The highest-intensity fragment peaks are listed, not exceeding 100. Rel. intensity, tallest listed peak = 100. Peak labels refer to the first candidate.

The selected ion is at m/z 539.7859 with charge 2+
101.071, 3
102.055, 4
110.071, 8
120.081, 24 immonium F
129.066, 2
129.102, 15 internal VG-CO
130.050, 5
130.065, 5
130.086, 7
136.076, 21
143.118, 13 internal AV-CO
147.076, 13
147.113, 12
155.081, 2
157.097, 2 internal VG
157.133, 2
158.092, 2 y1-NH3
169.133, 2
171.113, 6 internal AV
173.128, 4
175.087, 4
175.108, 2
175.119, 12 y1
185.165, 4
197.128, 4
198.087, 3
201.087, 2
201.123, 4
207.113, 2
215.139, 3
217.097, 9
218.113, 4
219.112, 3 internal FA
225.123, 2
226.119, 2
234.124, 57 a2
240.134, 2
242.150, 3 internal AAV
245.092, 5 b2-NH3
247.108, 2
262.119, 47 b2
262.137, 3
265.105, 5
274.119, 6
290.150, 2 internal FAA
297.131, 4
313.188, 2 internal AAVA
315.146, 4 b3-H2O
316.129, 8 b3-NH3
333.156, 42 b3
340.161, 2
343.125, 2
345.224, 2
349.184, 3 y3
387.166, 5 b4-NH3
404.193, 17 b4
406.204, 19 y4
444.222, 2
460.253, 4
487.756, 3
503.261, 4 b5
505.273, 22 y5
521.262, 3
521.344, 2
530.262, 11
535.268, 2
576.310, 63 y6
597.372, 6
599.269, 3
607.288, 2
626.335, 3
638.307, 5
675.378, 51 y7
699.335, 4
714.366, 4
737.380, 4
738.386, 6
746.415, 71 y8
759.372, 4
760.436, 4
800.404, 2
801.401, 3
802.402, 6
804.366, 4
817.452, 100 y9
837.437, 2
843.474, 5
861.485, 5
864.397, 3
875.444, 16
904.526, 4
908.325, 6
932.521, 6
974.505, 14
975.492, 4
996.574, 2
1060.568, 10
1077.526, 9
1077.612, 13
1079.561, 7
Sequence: NFAAVAVGSSR, 99%
Chemical formula: C46H75N15O15
Intensity explained: 63%
Neutral mass: 1077.557 Da
Order not fixed by the main ion series: N1-F2

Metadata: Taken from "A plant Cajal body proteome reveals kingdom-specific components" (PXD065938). Taxonomy: Nicotiana benthamiana. The sample: material: leaf nuclear fractions and isolated Cajal bodies; extract: fluorescence-activated sorted nuclei and particles, crosslink reversed; method: label-free, Orbitrap Exploris 480, top20 HCD; pooled peak list. Proteins were proteolysed with trypsin. Note that fragments of known charge are reported as if singly charged.